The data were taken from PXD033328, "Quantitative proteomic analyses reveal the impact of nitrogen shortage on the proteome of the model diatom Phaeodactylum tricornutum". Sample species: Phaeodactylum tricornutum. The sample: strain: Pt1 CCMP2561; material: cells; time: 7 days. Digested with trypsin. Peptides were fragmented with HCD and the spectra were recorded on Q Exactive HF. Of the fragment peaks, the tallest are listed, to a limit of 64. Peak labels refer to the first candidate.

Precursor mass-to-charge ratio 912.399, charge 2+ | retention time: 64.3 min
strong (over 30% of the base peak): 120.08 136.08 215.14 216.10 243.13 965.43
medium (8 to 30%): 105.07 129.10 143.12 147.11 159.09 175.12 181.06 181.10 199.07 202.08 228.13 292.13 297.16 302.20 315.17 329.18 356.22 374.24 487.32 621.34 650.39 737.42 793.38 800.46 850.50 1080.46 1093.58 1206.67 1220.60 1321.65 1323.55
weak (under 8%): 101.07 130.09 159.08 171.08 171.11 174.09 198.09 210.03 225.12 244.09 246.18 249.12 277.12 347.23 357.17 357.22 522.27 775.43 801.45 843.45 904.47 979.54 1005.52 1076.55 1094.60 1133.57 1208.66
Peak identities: 120.08 (imm F), 159.09 (imm W), 174.09 (a(2)), 175.12 (y(1)), 202.08 (b(2)), 297.16 (b(3)-H2O), 315.17 (b(3)), 522.27 (y(4)), 621.34 (y(5)), 793.38 (y(7)), 965.43 (y(9)), 1080.46 (y(10)), 1323.55 (y(12))
Suggested sequence: NSLWNEN[Deamidated]GDGDVAFER
Posterior probability: 0.99
Other contenders: none found
PTMs: deamidation on N7 | Chemical formula: C77H110N22O30 | Monoisotopic mass: 1822.7758 Da | Explained intensity: 24% | Cleavages seen: 9 of 15 | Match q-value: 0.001 | Organism: Phaeodactylum tricornutum | Observed mass: 1822.783 Da